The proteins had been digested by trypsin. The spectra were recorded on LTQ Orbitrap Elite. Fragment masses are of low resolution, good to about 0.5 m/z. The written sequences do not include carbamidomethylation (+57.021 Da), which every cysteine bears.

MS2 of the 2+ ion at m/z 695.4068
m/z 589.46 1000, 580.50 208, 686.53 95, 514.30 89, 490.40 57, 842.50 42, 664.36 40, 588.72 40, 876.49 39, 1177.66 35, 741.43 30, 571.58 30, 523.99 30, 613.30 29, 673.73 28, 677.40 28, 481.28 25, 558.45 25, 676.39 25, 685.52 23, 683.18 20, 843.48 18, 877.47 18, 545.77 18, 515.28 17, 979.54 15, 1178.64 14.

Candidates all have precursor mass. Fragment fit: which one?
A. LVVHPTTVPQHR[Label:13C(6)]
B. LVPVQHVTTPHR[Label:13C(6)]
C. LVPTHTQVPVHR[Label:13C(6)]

Answer: C

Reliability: 99%
Assignments: y4 at 514.30, y5 at 613.30, y6 at 741.43, y7 at 842.50, y8 at 979.54, y8^2+ at 490.40, y10 at 1177.66, y10^2+ at 589.46, b8 at 876.49, y8-H2O^2+ at 481.28, y10-H2O^2+ at 580.50, p-H2O^2+ at 686.53, y4 M+1 at 515.28, y7 M+1 at 843.48, b8 M+1 at 877.47, y10 M+1 at 1178.64